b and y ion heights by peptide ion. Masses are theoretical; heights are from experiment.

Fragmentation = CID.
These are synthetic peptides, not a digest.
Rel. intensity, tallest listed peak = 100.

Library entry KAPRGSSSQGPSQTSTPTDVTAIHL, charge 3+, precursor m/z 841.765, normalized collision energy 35
[1624.818,1] <y16>, [1567.796,1] <y15>, [1557.762,1] <b16>, [1470.743,1] <y14>, [1456.714,1] <b15>, [1383.711,1] <y13>, [1369.682,1] <b14>, [1268.634,3] <b13>
[1255.653,11] <y12>, [1198.096,11] <y24^2>, [1196.596,4] <b24^2>, [1162.578,15] <y23^2>, [1154.605,18] <y11>, [1140.576,6] <b12>, [1128.067,100] <b23^2>, [1071.525,23] <b22^2>
[1067.573,15] <y10>, [1053.544,3] <b11>, [1036.006,9] <b21^2>, [1036.000,9] <y21^2>, [1007.490,2] <y20^2>, [985.482,9] <b20^2>, [966.525,60] <y9>, [963.974,2] <y19^2>
[956.491,11] <b10>, [935.948,24] <b19^2>, [920.458,4] <y18^2>, [899.469,10] <b9>, [878.435,2] <b18^2>, [876.942,2] <y17^2>, [869.473,4] <y8>, [812.912,7] <y16^2>
[784.402,12] <y15^2>, [779.384,57] <b16^2>, [771.411,8] <b8>, [768.425,10] <y7>, [735.875,5] <y14^2>, [728.861,22] <b15^2>, [692.359,7] <y13^2>, [685.345,24] <b14^2>
[684.379,8] <b7>, [653.398,11] <y6>, [634.821,16] <b13^2>, [628.330,2] <y12^2>, [597.347,4] <b6>, [577.806,2] <y11^2>, [570.791,6] <b12^2>, [554.330,5] <y5>
[534.290,1] <y10^2>, [527.275,3] <b11^2>, [510.315,2] <b5>, [483.766,4] <y9^2>, [453.293,4] <b4>, [453.282,4] <y4>, [450.238,2] <b9^2>, [435.240,1] <y8^2>
[386.209,2] <b8^2>, [382.245,3] <y3>, [327.203,1] <y6^2>, [299.177,1] <b6^2>, [297.192,1] <b3>, [269.161,11] <y2>

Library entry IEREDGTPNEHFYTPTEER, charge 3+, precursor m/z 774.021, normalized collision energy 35
[1792.777,1] <y15>, [1689.750,1] <b14>, [1588.703,1] <b13>, [1519.681,1] <y12>, [1425.639,1] <b12>, [1422.628,1] <y11>, [1308.585,1] <y10>, [1278.571,5] <b11>
[1179.543,10] <y9>, [1141.512,39] <b10>, [1073.472,11] <b18^2>, [1042.484,73] <y8>, [1039.464,1] <y17^2>, [1012.469,12] <b9>, [1008.950,36] <b17^2>, [961.414,2] <y16^2>
[944.429,2] <b16^2>, [898.427,3] <b8>, [895.416,100] <y7>, [845.379,20] <b14^2>, [839.379,23] <y14^2>, [810.868,1] <y13^2>, [801.374,24] <b7>, [794.855,23] <b13^2>
[760.344,21] <y12^2>, [732.352,43] <y6>, [713.323,70] <b12^2>, [711.818,2] <y11^2>, [700.326,9] <b6>, [654.796,2] <y10^2>, [643.305,35] <b5>, [639.789,74] <b11^2>
[631.305,60] <y5>, [590.275,25] <y9^2>, [571.260,4] <b10^2>, [534.252,2] <y4>, [528.278,3] <b4>, [521.746,1] <y8^2>, [506.738,1] <b9^2>, [449.717,1] <b8^2>
[448.211,1] <y7^2>, [433.204,2] <y3>, [401.190,1] <b7^2>, [399.235,2] <b3>, [322.156,1] <b5^2>, [316.156,1] <y5^2>, [304.162,20] <y2>, [243.134,1] <b2>

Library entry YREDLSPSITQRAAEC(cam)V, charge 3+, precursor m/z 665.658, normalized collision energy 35
[1290.632,1] <b11>, [1231.610,1] <y11>, [1162.574,1] <b10>, [1134.557,1] <y10>, [1061.526,1] <b9>, [1047.525,1] <y9>, [948.442,1] <b8>, [939.444,34] <b16^2>
[934.441,3] <y8>, [916.452,1] <y16^2>, [861.410,2] <b7>, [859.429,100] <b15^2>, [838.401,1] <y15^2>, [833.393,2] <y7>, [794.908,74] <b14^2>, [764.357,4] <b6>
[759.389,20] <b13^2>, [723.870,17] <b12^2>, [716.367,1] <y13^2>, [705.335,3] <y6>, [677.325,1] <b5>, [659.825,1] <y12^2>, [645.820,3] <b11^2>, [616.309,6] <y11^2>
[581.791,5] <b10^2>, [567.782,2] <y10^2>, [564.241,1] <b4>, [549.234,5] <y5>, [531.267,5] <b9^2>, [524.266,1] <y9^2>, [478.197,4] <y4>, [474.725,1] <b8^2>
[467.724,1] <y8^2>, [449.214,1] <b3>, [431.209,1] <b7^2>, [417.200,1] <y7^2>, [407.159,9] <y3>, [382.682,1] <b6^2>, [353.171,1] <y6^2>, [339.166,1] <b5^2>
[320.172,1] <b2>, [278.117,10] <y2>, [225.111,1] <b3^2>

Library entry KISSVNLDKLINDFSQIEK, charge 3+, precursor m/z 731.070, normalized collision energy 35
[1676.885,1] <y14>, [1674.906,1] <b15>, [1587.874,1] <b14>, [1562.842,1] <y13>, [1449.758,1] <y12>, [1440.806,1] <b13>, [1334.731,2] <y11>, [1325.779,1] <b12>
[1211.736,1] <b11>, [1206.636,8] <y10>, [1098.652,2] <b10>, [1093.552,21] <y9>, [1032.055,73] <y18^2>, [1023.049,15] <b18^2>, [985.568,6] <b9>, [980.468,45] <y8>
[975.513,100] <y17^2>, [958.528,5] <b17^2>, [931.997,10] <y16^2>, [901.986,8] <b16^2>, [888.481,6] <y15^2>, [866.425,14] <y7>, [857.473,16] <b8>, [838.946,17] <y14^2>
[837.957,3] <b15^2>, [794.441,3] <b14^2>, [781.925,2] <y13^2>, [751.398,21] <y6>, [742.446,4] <b7>, [725.383,1] <y12^2>, [720.906,13] <b13^2>, [667.869,13] <y11^2>
[663.393,4] <b12^2>, [629.362,3] <b6>, [606.372,9] <b11^2>, [604.330,10] <y5>, [603.822,1] <y10^2>, [549.830,10] <b10^2>, [517.298,2] <y4>, [515.319,5] <b5>
[493.287,1] <b9^2>, [490.738,1] <y8^2>, [429.240,1] <b8^2>, [416.250,1] <b4>, [389.239,4] <y3>, [376.203,1] <y6^2>, [329.218,1] <b3>, [315.184,1] <b6^2>
[302.669,1] <y5^2>, [276.155,3] <y2>, [259.153,1] <y4^2>, [258.163,2] <b5^2>, [242.186,2] <b2>

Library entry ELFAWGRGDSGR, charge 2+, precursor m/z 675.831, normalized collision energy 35
[1221.612,1] <y11>, [1176.543,7] <b11>, [1119.522,2] <b10>, [1108.528,4] <y10>, [1032.490,100] <b9>, [961.460,2] <y9>, [917.463,1] <b8>, [890.423,2] <y8>
[860.441,4] <b7>, [704.343,2] <y7>, [704.340,2] <b6>, [647.322,5] <y6>, [647.319,5] <b5>, [611.310,36] <y11^2>, [560.265,1] <b10^2>, [554.768,23] <y10^2>
[491.221,6] <y5>, [481.234,2] <y9^2>, [461.239,2] <b4>, [459.235,1] <b8^2>, [445.715,1] <y8^2>, [434.199,1] <y4>, [430.724,1] <b7^2>, [390.202,3] <b3>
[352.675,1] <y7^2>, [324.165,1] <y6^2>, [319.172,75] <y3>, [243.134,6] <b2>, [232.140,1] <y2>

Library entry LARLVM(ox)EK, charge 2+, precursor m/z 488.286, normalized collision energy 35
[862.482,2] <y7>, [829.460,100] <b7>, [791.444,5] <y6>, [700.417,81] <b6>, [635.343,22] <y5>, [553.382,69] <b5>, [522.259,10] <y4>, [454.314,12] <b4>
[431.744,12] <y7^2>, [423.191,31] <y3>, [415.234,9] <b7^2>, [396.226,10] <y6^2>, [350.712,6] <b6^2>, [341.230,24] <b3>, [277.195,8] <b5^2>, [276.155,18] <y2>
[261.633,1] <y4^2>, [185.128,9] <b2>, [147.113,16] <y1>

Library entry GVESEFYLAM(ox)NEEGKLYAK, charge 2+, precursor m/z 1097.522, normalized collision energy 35
[1976.895,27] <b17>, [1908.905,3] <y16>, [1813.831,30] <b16>, [1700.747,18] <b15>, [1692.830,22] <y14>, [1572.652,4] <b14>, [1545.762,49] <y13>, [1515.631,13] <b13>
[1386.588,12] <b12>, [1382.698,78] <y12>, [1269.614,100] <y11>, [1257.546,2] <b11>, [1198.577,52] <y10>, [1143.503,8] <b10>, [1069.012,25] <y18^2>, [1051.542,45] <y9>
[1024.469,17] <b18^2>, [1019.477,20] <y17^2>, [996.467,22] <b9>, [988.951,11] <b17^2>, [954.956,28] <y16^2>, [937.499,18] <y8>, [925.430,25] <b8>, [911.440,9] <y15^2>
[907.419,21] <b16^2>, [850.877,4] <b15^2>, [846.919,28] <y14^2>, [812.346,22] <b7>, [808.456,21] <y7>, [773.385,3] <y13^2>, [679.414,28] <y6>, [649.283,8] <b6>
[635.311,1] <y11^2>, [622.392,9] <y5>, [526.275,1] <y9^2>, [502.214,5] <b5>, [494.297,24] <y4>, [381.213,15] <y3>, [373.172,2] <b4>

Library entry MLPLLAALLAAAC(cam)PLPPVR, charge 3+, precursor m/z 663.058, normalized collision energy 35
[1645.982,1] <y16>, [1519.874,7] <b15>, [1419.814,1] <y14>, [1406.790,1] <b14>, [1309.737,19] <b13>, [1277.740,1] <y12>, [1164.656,2] <y11>, [1149.706,25] <b12>
[1078.669,12] <b11>, [1051.572,4] <y10>, [1007.632,19] <b10>, [980.535,7] <y9>, [936.595,25] <b9>, [928.563,5] <y18^2>, [909.497,14] <y8>, [872.021,71] <y17^2>
[838.460,41] <y7>, [823.511,30] <b8>, [823.495,30] <y16^2>, [766.953,1] <y15^2>, [710.427,8] <b7>, [710.411,8] <y14^2>, [678.430,100] <y6>, [674.892,2] <y13^2>
[639.390,23] <b6>, [639.374,23] <y12^2>, [581.377,17] <y5>, [568.353,13] <b5>, [526.289,11] <y10^2>, [468.293,96] <y4>, [455.269,8] <b4>, [455.252,8] <y8^2>
[419.734,23] <y7^2>, [371.240,17] <y3>, [342.185,7] <b3>, [339.719,16] <y6^2>, [274.187,1] <y2>, [245.132,12] <b2>, [234.650,24] <y4^2>

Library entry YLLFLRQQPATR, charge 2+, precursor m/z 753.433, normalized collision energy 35
[1342.795,1] <y11>, [1331.747,40] <b11>, [1230.699,20] <b10>, [1229.711,2] <y10>, [1159.662,1] <b9>, [1116.627,2] <y9>, [1062.609,100] <b8>, [969.559,3] <y8>
[934.551,24] <b7>, [856.475,3] <y7>, [806.492,31] <b6>, [700.374,67] <y6>, [671.901,9] <y11^2>, [666.377,3] <b11^2>, [650.391,6] <b5>, [615.853,11] <b10^2>
[615.359,11] <y10^2>, [580.335,4] <b9^2>, [572.315,19] <y5>, [558.817,10] <y9^2>, [537.307,16] <b4>, [531.808,4] <b8^2>, [485.283,9] <y8^2>, [467.779,1] <b7^2>
[444.257,76] <y4>, [428.741,8] <y7^2>, [390.239,24] <b3>, [347.204,3] <y3>, [277.155,32] <b2>, [276.167,8] <y2>

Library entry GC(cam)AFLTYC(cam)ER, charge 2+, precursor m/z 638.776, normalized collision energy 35
[1102.433,9] <b9>, [1059.493,29] <y8>, [988.456,40] <y7>, [973.391,7] <b8>, [841.387,79] <y6>, [813.360,10] <b7>, [728.303,100] <y5>, [650.297,10] <b6>
[627.255,59] <y4>, [610.265,27] <y9^2>, [549.249,58] <b5>, [530.250,8] <y8^2>, [464.192,19] <y3>, [436.165,16] <b4>, [421.197,17] <y6^2>, [304.162,13] <y2>
[289.096,15] <b3>, [218.059,5] <b2>

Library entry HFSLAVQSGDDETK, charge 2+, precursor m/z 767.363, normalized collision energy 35
[1396.659,18] <y13>, [1387.612,4] <b13>, [1286.565,18] <b12>, [1249.591,100] <y12>, [1162.559,21] <y11>, [1157.522,13] <b11>, [1049.475,40] <y10>, [1042.495,27] <b10>
[978.437,33] <y9>, [927.468,7] <b9>, [879.369,18] <y8>, [870.447,11] <b8>, [783.415,13] <b7>, [751.310,29] <y7>, [698.833,15] <y13^2>, [694.310,4] <b13^2>
[664.278,16] <y6>, [655.356,26] <b6>, [643.786,2] <b12^2>, [625.299,3] <y12^2>, [607.257,11] <y5>, [581.783,3] <y11^2>, [579.265,5] <b11^2>, [556.288,20] <b5>
[525.241,1] <y10^2>, [521.751,3] <b10^2>, [492.230,26] <y4>, [485.251,8] <b4>, [464.238,4] <b9^2>, [440.188,2] <y8^2>, [392.211,18] <b7^2>, [377.203,18] <y3>
[376.159,9] <y7^2>, [372.167,7] <b3>, [285.135,42] <b2>, [248.160,5] <y2>

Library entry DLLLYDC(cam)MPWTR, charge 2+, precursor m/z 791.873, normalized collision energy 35
[1408.628,8] <b11>, [1354.628,2] <y10>, [1307.580,5] <b10>, [1241.544,34] <y9>, [1128.460,96] <y8>, [1121.501,3] <b9>, [1024.448,62] <b8>, [965.397,60] <y7>
[893.407,15] <b7>, [850.370,19] <y6>, [734.360,4] <y11^2>, [733.377,10] <b6>, [690.339,20] <y5>, [677.818,33] <y10^2>, [621.276,14] <y9^2>, [618.350,23] <b5>
[564.734,2] <y8^2>, [559.299,100] <y4>, [483.202,1] <y7^2>, [462.246,5] <y3>, [455.286,26] <b4>, [342.202,32] <b3>, [276.167,3] <y2>, [229.118,4] <b2>

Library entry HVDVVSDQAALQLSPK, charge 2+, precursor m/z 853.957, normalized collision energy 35
[1569.848,6] <y15>, [1470.780,88] <y14>, [1463.749,24] <b14>, [1376.717,28] <b13>, [1355.753,20] <y13>, [1263.633,14] <b12>, [1256.684,59] <y12>, [1157.616,100] <y11>
[1135.574,24] <b11>, [1070.584,21] <y10>, [1022.490,16] <b10>, [955.557,35] <y9>, [951.453,16] <b9>, [880.416,12] <b8>, [827.499,22] <y8>, [785.428,1] <y15^2>
[780.904,2] <b15^2>, [756.461,21] <y7>, [752.357,34] <b7>, [732.378,1] <b14^2>, [688.862,4] <b13^2>, [685.424,15] <y6>, [678.380,2] <y13^2>, [637.330,9] <b6>
[632.320,1] <b12^2>, [628.846,1] <y12^2>, [579.312,1] <y11^2>, [572.340,15] <y5>, [568.291,1] <b11^2>, [550.298,42] <b5>, [511.749,2] <b10^2>, [476.230,2] <b9^2>
[451.230,35] <b4>, [444.282,6] <y4>, [440.712,1] <b8^2>, [414.253,1] <y8^2>, [352.162,12] <b3>, [331.198,14] <y3>, [244.166,2] <y2>, [237.135,1] <b2>